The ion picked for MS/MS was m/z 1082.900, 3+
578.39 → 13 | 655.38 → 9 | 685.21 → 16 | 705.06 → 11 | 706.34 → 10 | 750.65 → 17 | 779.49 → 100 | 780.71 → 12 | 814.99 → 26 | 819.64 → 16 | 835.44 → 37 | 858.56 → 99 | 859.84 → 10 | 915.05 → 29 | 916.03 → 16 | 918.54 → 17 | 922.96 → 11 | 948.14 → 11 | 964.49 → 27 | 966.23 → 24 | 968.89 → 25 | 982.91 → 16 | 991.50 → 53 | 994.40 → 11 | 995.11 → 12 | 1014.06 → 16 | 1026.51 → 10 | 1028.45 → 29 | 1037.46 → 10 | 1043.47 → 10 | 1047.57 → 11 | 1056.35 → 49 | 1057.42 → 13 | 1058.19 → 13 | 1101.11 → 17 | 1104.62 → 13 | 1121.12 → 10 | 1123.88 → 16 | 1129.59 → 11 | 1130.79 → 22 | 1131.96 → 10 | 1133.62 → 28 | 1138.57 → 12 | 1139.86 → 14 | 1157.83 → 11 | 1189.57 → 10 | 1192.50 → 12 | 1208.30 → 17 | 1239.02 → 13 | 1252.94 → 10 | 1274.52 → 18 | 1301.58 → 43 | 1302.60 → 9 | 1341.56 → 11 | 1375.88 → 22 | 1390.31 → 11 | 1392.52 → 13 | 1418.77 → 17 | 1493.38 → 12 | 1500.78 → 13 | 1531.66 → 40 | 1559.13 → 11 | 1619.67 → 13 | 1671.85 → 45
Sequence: (ac)-AALEEEFTLSSVVLSAGPEGLLGVEQSDK(tmt) (99%)
Modified residues: acetylation on the N-terminus and a TMT 6/10/11-plex tag on K29
Chemical formula: C140[13C]4H233N32[15N]O51
Calculated mass: 3245.6758 Da
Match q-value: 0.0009
From protein: Nucleolar protein 11 (NOL11, Q9H8H0)
Peak assignments: y3 at 578.39, y4 at 706.34, y5 at 835.44, y7 at 991.50, y8 at 1104.62, y10 at 1274.52, y12 at 1500.78, y13++ at 779.49, y14++ at 814.99, y15++ at 858.56, y16++ at 915.05, y17++ at 964.49, y18++ at 1014.06, y20++ at 1101.11, y21++ at 1157.83, y22++ at 1208.30, b6 at 685.21, b10 at 1133.62, b13 at 1418.77, b18++ at 922.96, b9-H2O at 1028.45, b12-H2O at 1301.58, b16-H2O at 1671.85, b14 or y27++ at 1531.66, b12-H2O iso1 at 1302.60

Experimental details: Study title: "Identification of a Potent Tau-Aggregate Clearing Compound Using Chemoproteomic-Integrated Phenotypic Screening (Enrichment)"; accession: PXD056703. The sample was sourced from Homo sapiens. Chemoproteomic target identification for a tau-aggregate clearing compound: SH-SY5Y cells were treated with photoaffinity/alkyne probe compounds with or without excess competitor compound, and probe-labelled proteins were enriched and quantified by TMT multiplexing. The study aims to find the protein targets (e.g. ER thioredoxin-domain proteins) that mediate tau aggregate clearance. Live SH-SY5Y cells treated with probe (5 µM) ± competitor (25 µM) 30 min; lysis, CuAAC click to biotin-azide, MeOH/CHCl3 precipitation, reduction/alkylation, streptavidin enrichment, on-bead trypsin digestion, TMT labelling, fractionation; Orbitrap Fusion Lumos. For digestion, trypsin was used. These are CID spectra acquired on Orbitrap Fusion Lumos. Fragments were measured at unit resolution, so match them within 0.5 m/z.